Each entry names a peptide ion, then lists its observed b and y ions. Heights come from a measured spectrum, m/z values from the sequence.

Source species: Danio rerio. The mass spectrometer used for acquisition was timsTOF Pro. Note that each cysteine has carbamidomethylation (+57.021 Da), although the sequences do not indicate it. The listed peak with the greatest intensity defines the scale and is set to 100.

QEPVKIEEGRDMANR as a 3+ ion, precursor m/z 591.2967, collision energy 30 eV
<peaks>
258.108, 13 b(2)
289.162, 26 y(2)
360.199, 13 y(3)
381.687, 35 y(6)²⁺
410.198, 26 y(7)²⁺
474.719, 61 y(8)²⁺
491.239, 19 y(4)
539.241, 33 y(9)²⁺
583.812, 12 b(10)²⁺
595.783, 51 y(10)²⁺
606.266, 22 y(5)
659.830, 100 y(11)²⁺
709.364, 10 y(12)²⁺
757.891, 90 y(13)²⁺
762.368, 12 y(6)
799.386, 16 b(14)²⁺
819.389, 5 y(7)
822.412, 29 y(14)²⁺
824.451, 11 b(7)
</peaks>

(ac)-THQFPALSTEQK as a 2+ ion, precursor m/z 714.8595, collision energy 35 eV
<peaks>
275.171, 12 y(2)
281.124, 16 b(2)
404.214, 11 y(3)
409.183, 100 b(3)
505.262, 16 y(4)
556.251, 33 b(4)
592.294, 32 y(5)
653.304, 13 b(5)
705.378, 13 y(6)
724.341, 11 b(6)
776.415, 5 y(7)
837.425, 6 b(7)
873.468, 39 y(8)
924.457, 11 b(8)
1020.536, 23 y(9)
1025.505, 11 b(9)
1148.595, 4 y(10)
1154.548, 2 b(10)
</peaks>

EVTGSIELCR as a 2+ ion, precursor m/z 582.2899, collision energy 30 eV
<peaks>
229.118, 50 b(2)
335.150, 32 y(2)
387.187, 54 b(4)
448.234, 43 y(3)
577.276, 100 y(4)
690.360, 48 y(5)
716.346, 64 b(7)
777.392, 64 y(6)
834.414, 94 y(7)
935.461, 83 y(8)
</peaks>

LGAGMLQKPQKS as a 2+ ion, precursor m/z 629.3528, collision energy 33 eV
<peaks>
242.150, 34 b(3)
299.171, 40 b(4)
430.212, 33 b(5)
459.256, 100 y(4)
543.296, 34 b(6)
587.351, 24 y(5)
671.354, 39 b(7)
715.410, 52 y(6)
799.449, 45 b(8)
828.494, 67 y(7)
959.534, 29 y(8)
1016.556, 26 y(9)
1024.561, 63 b(10)
1144.614, 10 y(11)
</peaks>

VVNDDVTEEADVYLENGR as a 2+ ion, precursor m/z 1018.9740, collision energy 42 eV
<peaks>
346.183, 86 y(3)
428.214, 38 b(4)
475.226, 55 y(4)
543.241, 23 b(5)
588.310, 67 y(5)
642.309, 53 b(6)
743.357, 38 b(7)
751.373, 100 y(6)
850.442, 30 y(7)
965.469, 55 y(8)
1001.442, 16 b(9)
1036.506, 36 y(9)
1395.639, 31 y(12)
</peaks>

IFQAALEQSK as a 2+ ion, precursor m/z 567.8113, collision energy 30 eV
<peaks>
234.145, 11 y(2)
261.160, 22 b(2)
362.203, 16 y(3)
389.218, 16 b(3)
460.255, 6 b(4)
491.246, 100 y(4)
531.293, 23 b(5)
604.330, 71 y(5)
644.377, 16 b(6)
675.367, 45 y(6)
746.404, 96 y(7)
874.463, 43 y(8)
1021.531, 12 y(9)
</peaks>

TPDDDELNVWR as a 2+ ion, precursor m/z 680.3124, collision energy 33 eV
<peaks>
314.135, 33 b(3)
361.198, 99 y(2)
429.162, 14 b(4)
460.267, 25 y(3)
544.189, 41 b(5)
574.310, 100 y(4)
673.231, 23 b(6)
687.394, 62 y(5)
786.315, 25 b(7)
816.436, 33 y(6)
900.358, 23 b(8)
931.463, 75 y(7)
999.427, 18 b(9)
1046.490, 41 y(8)
1161.517, 35 y(9)
1258.570, 15 y(10)
</peaks>

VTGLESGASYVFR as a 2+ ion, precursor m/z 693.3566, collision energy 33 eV
<peaks>
258.145, 11 b(3)
322.187, 9 y(2)
371.229, 17 b(4)
421.256, 16 y(3)
500.271, 20 b(5)
584.319, 29 y(4)
587.304, 39 b(6)
644.325, 10 b(7)
671.351, 33 y(5)
715.362, 25 b(8)
742.388, 38 y(6)
799.410, 33 y(7)
802.394, 19 b(9)
886.442, 100 y(8)
965.457, 16 b(10)
1015.484, 60 y(9)
1128.568, 4 y(10)
1185.590, 19 y(11)
1211.594, 5 b(12)
</peaks>

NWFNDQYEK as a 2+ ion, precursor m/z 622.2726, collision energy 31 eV
<peaks>
276.155, 29 y(2)
301.130, 36 b(2)
439.219, 66 y(3)
448.198, 20 b(3)
567.277, 58 y(4)
677.268, 11 b(5)
682.304, 21 y(5)
796.347, 84 y(6)
943.416, 100 y(7)
</peaks>

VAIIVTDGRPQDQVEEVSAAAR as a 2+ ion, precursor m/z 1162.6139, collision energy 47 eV
<peaks>
284.197, 82 b(3)
317.193, 21 y(3)
388.230, 68 y(4)
397.281, 70 b(4)
475.262, 56 y(5)
574.331, 96 y(6)
703.373, 44 y(7)
1059.543, 100 y(10)
1265.685, 18 b(12)
1393.743, 39 b(13)
</peaks>

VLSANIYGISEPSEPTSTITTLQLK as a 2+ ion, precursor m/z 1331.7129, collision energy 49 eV
<peaks>
300.192, 13 b(3)
371.229, 22 b(4)
388.255, 22 y(3)
485.272, 53 b(5)
501.340, 17 y(4)
598.356, 100 b(6)
602.387, 37 y(5)
703.435, 25 y(6)
761.419, 65 b(7)
816.519, 23 y(7)
818.441, 44 b(8)
917.567, 19 y(8)
931.525, 71 b(9)
1004.599, 31 y(9)
1018.557, 30 b(10)
1105.646, 26 y(10)
1147.599, 43 b(11)
1202.699, 11 y(11)
1331.684, 20 b(13)
1331.742, 19 y(12)
1418.774, 5 y(13)
1460.727, 7 b(14)
1515.826, 29 y(14)
1644.869, 14 y(15)
</peaks>

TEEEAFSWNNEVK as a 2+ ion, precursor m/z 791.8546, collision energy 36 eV
<peaks>
231.098, 45 b(2)
246.181, 40 y(2)
360.140, 31 b(3)
375.224, 35 y(3)
489.183, 100 b(4)
489.267, 42 y(4)
560.220, 79 b(5)
603.310, 71 y(5)
707.288, 28 b(6)
789.389, 42 y(6)
794.320, 8 b(7)
876.421, 85 y(7)
980.400, 18 b(8)
1023.489, 18 y(8)
1094.443, 21 b(9)
1094.526, 51 y(9)
1223.569, 9 y(10)
1337.528, 8 b(11)
1352.612, 34 y(11)
</peaks>

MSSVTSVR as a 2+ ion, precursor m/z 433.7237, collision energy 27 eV
<peaks>
219.080, 5 b(2)
274.187, 4 y(2)
306.112, 9 b(3)
361.219, 24 y(3)
405.180, 1 b(4)
462.267, 100 y(4)
506.228, 2 b(5)
561.336, 8 y(5)
648.367, 75 y(6)
735.400, 6 y(7)
</peaks>

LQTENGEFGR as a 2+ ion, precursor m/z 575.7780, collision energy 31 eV
<peaks>
232.140, 55 y(2)
242.150, 100 b(2)
343.198, 18 b(3)
379.209, 70 y(3)
472.240, 33 b(4)
508.251, 47 y(4)
565.273, 42 y(5)
643.305, 19 b(6)
679.316, 49 y(6)
772.347, 19 b(7)
808.358, 10 y(7)
909.406, 57 y(8)
919.416, 33 b(8)
976.437, 19 b(9)
1037.465, 39 y(9)
</peaks>